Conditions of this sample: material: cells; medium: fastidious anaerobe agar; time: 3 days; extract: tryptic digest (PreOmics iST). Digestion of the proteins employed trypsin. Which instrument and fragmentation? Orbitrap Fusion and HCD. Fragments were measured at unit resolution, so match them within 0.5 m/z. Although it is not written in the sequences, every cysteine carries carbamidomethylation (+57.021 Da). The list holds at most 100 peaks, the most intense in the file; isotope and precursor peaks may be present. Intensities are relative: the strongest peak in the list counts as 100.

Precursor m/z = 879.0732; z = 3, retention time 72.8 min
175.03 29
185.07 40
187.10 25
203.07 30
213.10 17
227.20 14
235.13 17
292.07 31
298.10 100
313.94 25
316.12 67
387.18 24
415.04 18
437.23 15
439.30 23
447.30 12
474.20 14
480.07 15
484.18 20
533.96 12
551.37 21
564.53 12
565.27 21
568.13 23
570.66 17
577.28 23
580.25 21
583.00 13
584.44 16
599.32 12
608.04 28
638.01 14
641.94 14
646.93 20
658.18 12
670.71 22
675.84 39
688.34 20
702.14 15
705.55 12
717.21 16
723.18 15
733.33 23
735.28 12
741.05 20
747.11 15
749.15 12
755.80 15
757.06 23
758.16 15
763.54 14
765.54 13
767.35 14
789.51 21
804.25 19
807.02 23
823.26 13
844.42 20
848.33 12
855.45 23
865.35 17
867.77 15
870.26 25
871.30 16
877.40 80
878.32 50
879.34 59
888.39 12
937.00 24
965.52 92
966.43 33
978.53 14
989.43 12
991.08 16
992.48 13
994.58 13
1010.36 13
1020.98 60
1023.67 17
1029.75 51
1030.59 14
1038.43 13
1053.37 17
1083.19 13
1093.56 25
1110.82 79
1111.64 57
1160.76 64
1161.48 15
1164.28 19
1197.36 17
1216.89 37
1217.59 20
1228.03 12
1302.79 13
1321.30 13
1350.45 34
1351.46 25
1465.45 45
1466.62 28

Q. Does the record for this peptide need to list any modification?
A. No.

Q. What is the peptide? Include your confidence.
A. TTLVYQGYMIDGEGDDPNDRTFK
Confidence: 99%

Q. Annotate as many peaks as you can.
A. 175.03: a2; 185.07: b2-H2O; 203.07: b2; 298.10: b3-H2O; 316.12: b3; 387.18: a4; 439.30: y7^2+; 551.37: y4; 675.84: y12^2+; 688.34: b6-H2O; 733.33: y13^2+; 755.80: b14-H2O^2+; 855.45: y15^2+; 937.00: y16^2+; 965.52: y17^2+; 992.48: y8; 1029.75: y18^2+; 1110.82: y19^2+; 1160.76: y20^2+; 1216.89: y21^2+; 1350.45: y12; 1351.46: y12 13C; 1465.45: y13; 1466.62: y13 13C